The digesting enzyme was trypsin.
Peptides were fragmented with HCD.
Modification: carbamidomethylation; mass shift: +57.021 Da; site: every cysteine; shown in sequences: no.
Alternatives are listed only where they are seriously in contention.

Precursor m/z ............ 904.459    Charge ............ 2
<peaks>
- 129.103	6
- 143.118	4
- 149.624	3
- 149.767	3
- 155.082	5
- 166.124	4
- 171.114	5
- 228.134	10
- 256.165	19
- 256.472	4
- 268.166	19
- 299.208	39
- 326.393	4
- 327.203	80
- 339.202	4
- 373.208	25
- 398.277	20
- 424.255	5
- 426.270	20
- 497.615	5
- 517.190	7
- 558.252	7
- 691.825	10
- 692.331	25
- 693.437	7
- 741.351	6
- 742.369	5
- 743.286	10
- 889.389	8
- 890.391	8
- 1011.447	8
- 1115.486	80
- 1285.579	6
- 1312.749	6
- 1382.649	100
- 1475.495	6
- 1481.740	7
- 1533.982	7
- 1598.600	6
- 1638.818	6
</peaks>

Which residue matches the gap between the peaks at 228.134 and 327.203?
Gap 99.069: valine (V), residue mass 99.068.

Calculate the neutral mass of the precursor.
Mass (neutral) 1806.903 Da, computed as (m/z − 1.00728) × 2.

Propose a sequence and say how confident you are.
AVGVVPGIPEPCCVPEK (confidence 99%)

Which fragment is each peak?
373.208 → y(3)
889.389 → y(7)
1115.486 → y(9)
558.252 → y(9) 2+
1285.579 → y(11)
1382.649 → y(12)
691.825 → y(12) 2+
1481.740 → y(13)
741.351 → y(13) 2+
171.114 → b(2)
228.134 → b(3)
327.203 → b(4)
426.270 → b(5)
693.437 → b(8)
129.103 → y(1)-H2O
143.118 → a(2)
299.208 → a(4)
398.277 → a(5)
155.082 → int PG
256.165 → int VGV
268.166 → int PGI
517.190 → int PCCV
743.286 → int PEPCCV
890.391 → y(7) iso1

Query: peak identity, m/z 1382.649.
The ion y(12) accounts for m/z 1382.649: the last 12 residues (PGIPEPCCVPEK), charge 1+.